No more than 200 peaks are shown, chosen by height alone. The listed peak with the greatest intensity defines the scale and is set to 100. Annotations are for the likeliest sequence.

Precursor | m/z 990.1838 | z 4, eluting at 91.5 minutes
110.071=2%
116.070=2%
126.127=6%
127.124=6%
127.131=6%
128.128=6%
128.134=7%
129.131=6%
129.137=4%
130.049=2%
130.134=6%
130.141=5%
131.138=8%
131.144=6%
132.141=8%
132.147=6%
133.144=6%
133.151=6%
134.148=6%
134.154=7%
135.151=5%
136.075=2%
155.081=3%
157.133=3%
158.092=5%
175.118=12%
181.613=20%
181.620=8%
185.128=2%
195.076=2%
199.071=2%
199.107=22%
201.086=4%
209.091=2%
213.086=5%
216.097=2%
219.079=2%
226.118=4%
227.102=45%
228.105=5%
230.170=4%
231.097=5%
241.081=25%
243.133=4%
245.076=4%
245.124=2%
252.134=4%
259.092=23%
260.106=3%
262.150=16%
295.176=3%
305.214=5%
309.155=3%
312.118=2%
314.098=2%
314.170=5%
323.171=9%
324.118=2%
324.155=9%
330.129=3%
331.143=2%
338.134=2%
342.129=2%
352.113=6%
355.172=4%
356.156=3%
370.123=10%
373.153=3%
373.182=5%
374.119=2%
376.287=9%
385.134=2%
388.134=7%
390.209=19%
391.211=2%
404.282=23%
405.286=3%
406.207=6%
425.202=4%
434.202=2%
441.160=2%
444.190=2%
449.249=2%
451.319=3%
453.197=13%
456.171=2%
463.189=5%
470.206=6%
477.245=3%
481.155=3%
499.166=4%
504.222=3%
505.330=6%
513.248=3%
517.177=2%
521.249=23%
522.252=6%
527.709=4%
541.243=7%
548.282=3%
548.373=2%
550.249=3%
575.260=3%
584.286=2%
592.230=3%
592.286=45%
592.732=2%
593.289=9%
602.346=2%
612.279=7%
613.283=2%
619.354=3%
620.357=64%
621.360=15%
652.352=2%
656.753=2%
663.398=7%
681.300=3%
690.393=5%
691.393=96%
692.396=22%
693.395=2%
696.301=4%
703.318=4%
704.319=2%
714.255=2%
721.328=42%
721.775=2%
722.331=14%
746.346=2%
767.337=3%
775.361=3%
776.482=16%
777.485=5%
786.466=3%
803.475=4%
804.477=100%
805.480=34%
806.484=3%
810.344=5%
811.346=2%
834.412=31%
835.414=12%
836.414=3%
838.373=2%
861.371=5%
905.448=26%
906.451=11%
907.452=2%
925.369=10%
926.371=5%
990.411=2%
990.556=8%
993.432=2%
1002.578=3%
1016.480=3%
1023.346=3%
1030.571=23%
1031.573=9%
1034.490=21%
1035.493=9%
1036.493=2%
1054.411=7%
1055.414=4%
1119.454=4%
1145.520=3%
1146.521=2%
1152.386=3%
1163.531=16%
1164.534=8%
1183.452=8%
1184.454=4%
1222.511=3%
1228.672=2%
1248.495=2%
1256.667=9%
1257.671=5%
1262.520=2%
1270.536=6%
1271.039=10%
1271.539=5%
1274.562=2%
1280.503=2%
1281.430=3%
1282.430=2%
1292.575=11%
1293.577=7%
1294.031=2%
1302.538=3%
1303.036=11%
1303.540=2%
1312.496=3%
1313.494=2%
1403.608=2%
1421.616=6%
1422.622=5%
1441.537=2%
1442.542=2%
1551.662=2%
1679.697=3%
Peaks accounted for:
175.118  y1
262.150  y2
390.209  y3
521.249  y4
592.286  y5
721.328  y6
834.412  y7
905.448  y8
1034.490  y9
1163.531  y10
1292.575  y11
1421.616  y12
1679.697  y14
404.282  b1
505.330  b2
620.357  b3
691.393  b4
804.477  b5
1030.571  b7
1256.667  b9
158.092  y1-NH3
245.124  y2-NH3
373.182  y3-NH3
504.222  y4-NH3
575.260  y5-NH3
703.318  y6-H2O
1016.480  y9-H2O
1145.520  y10-H2O
1274.562  y11-H2O
1403.608  y12-H2O
1302.538  y24-H3PO4^2
602.346  b3-H2O
786.466  b5-H2O
376.287  a1
663.398  a4
776.482  a5
1002.578  a7
1228.672  a9
155.081  internal PG
157.133  internal AL-CO
185.128  internal AL
199.107  internal PE-CO
201.086  internal EA
209.091  internal PE-H2O
216.097  internal QS
219.079  internal AM[+15.9949]
226.118  internal PGA
227.102  internal PE
231.097  internal EE-CO
241.081  internal EE-H2O
243.133  internal LE
245.076  internal ED
252.134  internal PPG
259.092  internal EE
260.106  internal MQ
312.118  internal EEA-H2O
314.170  internal EAL
323.171  internal PPGA
324.155  internal PEP
330.129  internal EEA
331.143  internal AMQ
370.123  internal EEE-H2O
373.153  internal PGAM[+15.9949]
374.119  internal EDE
388.134  internal EEE
444.190  internal PGAM[+15.9949]A
453.197  internal PEPE
470.206  internal PPGAM[+15.9949]
517.177  internal EEEE
541.243  internal PPGAM[+15.9949]A
550.249  internal PEPEP
305.214  intact tag
126.127  reporter ion
127.124  reporter ion
127.131  reporter ion
128.128  reporter ion
128.134  reporter ion
129.131  reporter ion
129.137  reporter ion
130.134  reporter ion
130.141  reporter ion
131.138  reporter ion
131.144  reporter ion
132.141  reporter ion
132.147  reporter ion
133.144  reporter ion
133.151  reporter ion
134.148  reporter ion
134.154  reporter ion
135.151  reporter ion
228.105  internal PE 13C
391.211  y3 13C
405.286  b1 13C
522.252  y4 13C
593.289  y5 13C
621.360  b3 13C
692.396  b4 13C
693.395  b4 13C2
704.319  y6-H2O 13C
722.331  y6 13C
777.485  a5 13C
805.480  b5 13C
806.484  b5 13C2
835.414  y7 13C
836.414  y7 13C2
906.451  y8 13C
907.452  y8 13C2
1031.573  b7 13C
1035.493  y9 13C
1036.493  y9 13C2
1146.521  y10-H2O 13C
1164.534  y10 13C
1257.671  b9 13C
1293.577  y11 13C
1422.622  y12 13C
Match: [+304.2071]-VTDALPEPEPPGAM[+15.9949]AAS[+79.9663]EDEEEEEEALEAMQSR 0.99
Mods: a TMTpro tag on the N-terminus, oxidation on M14 and phosphorylation on S17
Chemical formula: C154[13C]7H255N38[15N]2O69PS2
Monoisotopic mass: 3956.7029 Da
Precursor error: +0.8 ppm
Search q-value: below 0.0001
From protein: Charged multivesicular body protein 3 (CHMP3, Q9Y3E7)
Residues: 184-216
Species: Homo sapiens
Precursor neutral mass: 3956.706 Da

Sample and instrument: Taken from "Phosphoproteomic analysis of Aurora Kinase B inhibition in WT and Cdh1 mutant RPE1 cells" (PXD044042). Sampled organism(s): Homo sapiens. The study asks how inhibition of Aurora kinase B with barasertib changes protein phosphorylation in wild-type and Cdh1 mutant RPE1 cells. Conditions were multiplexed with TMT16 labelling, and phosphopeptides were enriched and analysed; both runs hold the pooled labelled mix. Experimental condition: strain: RPE1; material: cells; tmt mix: wild type and Cdh1 mutant, barasertib and untreated. Digested with trypsin. Mass spectrometer Orbitrap Eclipse, fragmentation HCD.